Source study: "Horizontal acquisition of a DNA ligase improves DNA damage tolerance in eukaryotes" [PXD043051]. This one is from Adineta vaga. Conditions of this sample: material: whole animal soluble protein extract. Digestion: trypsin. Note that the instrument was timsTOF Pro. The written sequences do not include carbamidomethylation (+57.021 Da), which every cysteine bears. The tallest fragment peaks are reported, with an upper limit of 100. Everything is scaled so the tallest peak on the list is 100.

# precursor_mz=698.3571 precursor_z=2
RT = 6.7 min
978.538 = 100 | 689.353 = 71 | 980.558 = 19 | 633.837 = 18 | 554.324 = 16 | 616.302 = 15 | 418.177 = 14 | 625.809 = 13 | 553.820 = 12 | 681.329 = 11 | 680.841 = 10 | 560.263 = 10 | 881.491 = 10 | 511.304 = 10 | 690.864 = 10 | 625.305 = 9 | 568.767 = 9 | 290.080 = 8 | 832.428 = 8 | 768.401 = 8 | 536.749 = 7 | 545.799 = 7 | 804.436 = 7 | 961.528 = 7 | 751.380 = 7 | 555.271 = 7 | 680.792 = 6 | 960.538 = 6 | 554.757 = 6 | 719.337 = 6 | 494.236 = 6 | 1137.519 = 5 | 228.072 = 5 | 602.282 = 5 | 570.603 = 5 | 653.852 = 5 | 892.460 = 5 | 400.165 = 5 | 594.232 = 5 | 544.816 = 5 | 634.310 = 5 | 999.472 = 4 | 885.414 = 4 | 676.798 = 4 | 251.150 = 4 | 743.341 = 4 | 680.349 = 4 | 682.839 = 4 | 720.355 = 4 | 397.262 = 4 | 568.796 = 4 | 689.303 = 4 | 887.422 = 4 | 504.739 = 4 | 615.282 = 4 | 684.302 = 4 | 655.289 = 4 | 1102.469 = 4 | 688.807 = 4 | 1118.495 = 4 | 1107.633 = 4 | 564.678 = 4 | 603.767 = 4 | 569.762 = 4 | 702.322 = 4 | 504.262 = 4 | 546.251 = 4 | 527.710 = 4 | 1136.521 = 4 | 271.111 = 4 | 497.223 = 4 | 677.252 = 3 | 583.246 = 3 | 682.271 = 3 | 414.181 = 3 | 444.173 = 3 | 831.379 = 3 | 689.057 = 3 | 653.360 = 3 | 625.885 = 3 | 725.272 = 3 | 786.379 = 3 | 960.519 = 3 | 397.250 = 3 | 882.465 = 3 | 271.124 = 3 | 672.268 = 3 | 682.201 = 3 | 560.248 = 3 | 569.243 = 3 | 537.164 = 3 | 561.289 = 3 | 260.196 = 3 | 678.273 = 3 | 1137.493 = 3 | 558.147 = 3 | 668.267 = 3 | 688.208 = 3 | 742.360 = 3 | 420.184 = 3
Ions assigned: 260.196 [y2 +IK]; 397.250 [y3 +H]; 511.304 [y4 +N]; 768.401 [y6 +QE]; 881.491 [y7 +L]; 978.538 [y8 +P]; 553.820 [y9^2 +K]; 633.837 [y10^2 +C]; 290.080 [b2 +EC]; 418.177 [b3 +K]; 885.414 [b7]; 999.472 [b8 +N]; 1136.521 [b9 +H]; 568.767 [b9^2]; 625.305 [b10^2 +I]; 751.380 [y6-NH3]; 960.519 [y8-H2O]; 544.816 [y9-H2O^2]; 400.165 [b3-H2O]; 497.223 [b4-H2O]; 1118.495 [b9-H2O]; 560.248 [b9-NH3^2]; 616.302 [b10-H2O^2]; 689.353 [precursor-H2O^2]; 251.150 [internal-HI]; 494.236 [internal-ENHI]; 554.324 [y9^2 iso1]; 625.809 [b10^2 iso1]
Best hit: ECKPLQENHIK [secure]
Elemental formula: C59H98N18O19S
Theoretical neutral mass: 1394.6976 Da
Precursor error: +1.4 ppm
Share of listed intensity explained: 52%
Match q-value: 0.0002
Stretches of unproven order: Q6-E7